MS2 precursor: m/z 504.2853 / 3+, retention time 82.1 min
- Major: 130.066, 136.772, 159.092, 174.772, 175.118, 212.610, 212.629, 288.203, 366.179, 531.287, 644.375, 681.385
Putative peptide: SPKPSLAWLGEVAR (0.90)
Elemental formula: C69H111N19O19
Monoisotopic mass: 1509.8304 Da
Precursor error: +2.5 ppm
Explained intensity: 64%
Bond coverage: 4 of 13
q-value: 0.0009
Observed mass: 1509.834 Da
Order not fixed by the main ion series: S1-A7, G10-A13
Assignments:
- 159.092: Imm-W
- 175.118: y(1)
- 531.287: y(5)
- 644.375: y(6)
- 681.385: b(7)

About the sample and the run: This one is from Microbacterium sp. Sample details: strain: Viu2A. The protease here was trypsin. Mass spectrometer used: Q Exactive HF.